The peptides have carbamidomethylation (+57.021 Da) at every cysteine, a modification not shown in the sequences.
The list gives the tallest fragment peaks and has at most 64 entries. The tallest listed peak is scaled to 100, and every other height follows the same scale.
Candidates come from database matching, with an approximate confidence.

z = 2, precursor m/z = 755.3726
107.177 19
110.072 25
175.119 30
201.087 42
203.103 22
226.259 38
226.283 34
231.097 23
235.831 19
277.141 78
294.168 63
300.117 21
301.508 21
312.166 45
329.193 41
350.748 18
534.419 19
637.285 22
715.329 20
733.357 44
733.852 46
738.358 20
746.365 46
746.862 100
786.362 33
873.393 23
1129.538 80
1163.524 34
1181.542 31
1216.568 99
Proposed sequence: HRSPGSIGGCATPGR (probable, 90%)
PTMs: only the fixed ones
Molecular formula: C60H100N24O20S
Explained intensity: 58%
Protein match: Large ribosomal subunit protein uL3 (rplC, A0ABY6IA71)
Position in protein: 144-158
Measured neutral mass: 1508.731 Da
Order not shown by the fragments: H1-R2, P4-T12, P13-G14
Peaks accounted for: 110.072 is imm. H, 175.119 is y1+, 277.141 is b2-NH3+, 294.168 is b2+, 312.166 is y3-NH3+, 329.193 is y3+, 746.365 is p-H2O++, 746.862 is p-NH3++, 1129.538 is y12+, 1163.524 is b12-H2O+, 1181.542 is b12+, 1216.568 is y13+

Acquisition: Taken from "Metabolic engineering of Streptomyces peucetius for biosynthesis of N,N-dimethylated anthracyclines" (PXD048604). Species sampled: Streptomyces peucetius subsp. caesius. Cleavage enzyme: trypsin. The measurements used Q Exactive HF as the mass spectrometer and HCD for fragmentation.